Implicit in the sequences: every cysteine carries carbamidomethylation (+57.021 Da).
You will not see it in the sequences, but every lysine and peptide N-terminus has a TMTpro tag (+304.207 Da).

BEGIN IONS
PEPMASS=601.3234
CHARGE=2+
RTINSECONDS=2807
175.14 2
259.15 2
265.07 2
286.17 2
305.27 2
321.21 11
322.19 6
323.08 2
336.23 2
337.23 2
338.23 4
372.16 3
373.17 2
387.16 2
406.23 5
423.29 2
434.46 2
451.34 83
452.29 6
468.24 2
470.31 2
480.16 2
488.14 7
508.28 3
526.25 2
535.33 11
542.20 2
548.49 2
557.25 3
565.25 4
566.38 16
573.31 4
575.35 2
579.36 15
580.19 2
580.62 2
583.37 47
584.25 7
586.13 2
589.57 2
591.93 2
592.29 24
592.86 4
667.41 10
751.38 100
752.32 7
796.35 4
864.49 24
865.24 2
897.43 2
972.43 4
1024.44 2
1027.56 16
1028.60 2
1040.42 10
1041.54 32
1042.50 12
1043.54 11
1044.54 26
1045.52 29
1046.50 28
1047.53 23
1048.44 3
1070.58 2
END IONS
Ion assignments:
- 175.14: y1
- 321.21: y2-NH3
- 338.23: y2
- 406.23: b1
- 451.34: y3
- 452.29: y3+i
- 535.33: b2
- 566.38: y4
- 592.29: precursor-H2O^2
- 667.41: y5
- 751.38: b4
- 752.32: b4+i
- 796.35: y6
- 864.49: b5
- 1027.56: b6
- 1028.60: b6+i
Rank 1: TETDIYR
Confidence in the match: high, 99%
Modified residues: only the fixed ones
Molecular formula: C46[13C]7H85N11[15N]2O18
Error: +0.9 ppm
Intensity explained: 50%
Bond coverage: 6 of 6

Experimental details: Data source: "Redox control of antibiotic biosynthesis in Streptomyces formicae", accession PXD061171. The biological source of the sample is Streptomyces formicae. Sample details: material: whole-cell biomass; medium: SFM agar; time: 5 days growth. The protease used was trypsin. Instrument: Orbitrap Eclipse; fragmentation: CID. Fragment tolerance: 0.5 m/z.